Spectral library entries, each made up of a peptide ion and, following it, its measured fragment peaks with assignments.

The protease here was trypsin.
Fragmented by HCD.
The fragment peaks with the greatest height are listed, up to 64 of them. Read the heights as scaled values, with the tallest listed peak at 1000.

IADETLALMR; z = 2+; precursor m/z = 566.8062
101.071=46
102.055=64 [imm. E]
104.053=52 [imm. M]
110.071=246
113.071=237
115.087=32
120.081=128
129.102=158
130.086=109
136.076=255
143.118=169
147.113=140
156.077=101
157.134=713 [a(2)]
158.093=28 [y(1)-NH3]
159.077=35 [internal AD-CO]
159.092=51
159.113=90
161.075=71
169.134=36
171.113=34
173.129=69
175.119=260 [y(1)]
185.129=327 [b(2)]
185.165=32
187.072=58 [internal AD]
187.145=56 [internal TL-CO]
189.069=54
201.123=35
215.139=37 [internal TL]
217.082=39 [internal DE-CO]
217.137=28
227.270=59
227.285=30
234.145=62
245.077=91 [internal DE]
246.091=60
248.160=50
253.130=48
254.150=52
272.161=33 [a(3)]
289.134=66 [y(2)-NH3]
300.156=106 [b(3)]
306.160=74 [y(2)]
316.114=47 [internal ADE]
328.114=50 [internal DET-H2O]
340.162=30
346.125=52 [internal DET]
399.151=38
402.218=29 [y(3)-NH3]
417.162=28 [internal ADET]
419.244=95 [y(3)]
441.197=29
490.281=264 [y(4)]
512.234=37 [b(5)-H2O]
530.246=53 [b(5)]
603.365=286 [y(5)]
704.413=390 [y(6)]
815.444=54 [y(7)-H2O]
833.456=391 [y(7)]
930.473=53 [y(8)-H2O]
948.483=1000 [y(8)]
1001.507=66 [y(9)-H2O]
1019.520=748 [y(9)]
Chance of being right: 0.99

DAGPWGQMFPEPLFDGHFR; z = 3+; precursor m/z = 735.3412
101.071=78 [imm. Q]
102.055=56 [imm. E]
104.053=151 [imm. M]
110.071=130 [imm. H]
115.087=71
120.081=765 [imm. F]
127.087=87 [internal GP-CO]
129.102=67
130.065=82
136.076=134
147.113=68
155.082=61 [internal GP]
159.077=164 [a(2)]
159.092=197 [imm. W]
164.093=59
169.061=45 [b(2)-H2O]
175.119=139 [y(1)]
183.150=248 [internal PL-CO]
185.165=91
186.088=189 [internal GQ]
187.072=110 [b(2)]
199.108=225 [internal PE-CO]
201.124=64
211.144=130 [internal PL]
227.103=316 [internal PE]
227.281=76
245.129=51 [internal FP]
251.122=72
254.114=66
256.145=120 [internal PW-CO]
284.140=130 [internal PW]
317.128=120 [internal GQM]
322.188=60 [y(2)]
341.161=66 [internal GPW]
374.171=48 [internal FPE]
389.685=56 [y(6) 2+]
469.220=109 [internal PWGQ]
494.754=387 [y(8) 2+]
499.233=52 [a(5)]
509.214=52 [b(5)-H2O]
516.268=488 [y(4)]
526.240=47
527.224=52 [b(5)]
550.270=82 [y(9)-H2O 2+]
584.244=59 [b(6)]
600.259=61 [internal PWGQM]
607.803=94 [y(10) 2+]
631.295=269 [y(5)]
657.280=55
712.303=76 [b(7)]
747.327=71 [internal PWGQMF]
778.365=579 [y(6)]
843.345=121 [b(8)]
891.449=190 [y(7)]
971.474=53 [y(8)-NH3]
973.418=57
988.501=1000 [y(8)]
990.413=66 [b(9)]
1030.445=48
1099.530=50 [y(9)-H2O]
1117.544=109 [y(9)]
1214.596=621 [y(10)]
1257.646=48
1361.666=94 [y(11)]
Chance of being right: 0.99

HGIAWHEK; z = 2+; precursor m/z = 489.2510
101.071=282
102.055=108 [imm. E]
110.071=1000 [imm. H]
115.087=576
129.066=167
129.102=986 [y(1)-H2O]
130.086=431 [y(1)-NH3]
136.076=595
143.082=306
143.118=176
147.076=87
147.113=544 [y(1)]
167.093=84 [a(2)]
195.088=212 [b(2)]
201.123=103
226.154=93
227.103=156
227.282=175
229.119=121
230.077=231
230.150=94
240.098=129
240.135=200
244.166=352
248.160=316
254.150=214
258.109=99
258.145=137 [y(2)-H2O]
267.109=110
286.188=83
308.172=121 [b(3)]
314.182=273
337.680=406
351.678=152 [b(6) 2+]
355.197=201
357.179=72
368.194=196
411.225=74
413.216=85 [y(3)]
425.251=83
467.771=260
468.257=124
483.274=146
483.774=227
524.320=267
538.796=202
539.290=132
539.334=220
565.287=109 [b(5)]
567.325=623
611.350=355
649.349=229
659.387=90
664.368=135
687.382=211
702.398=98
706.317=76
722.386=113
723.388=130
730.391=335
739.445=83
840.436=160 [y(7)]
965.541=165
966.546=283
Chance of being right: 0.99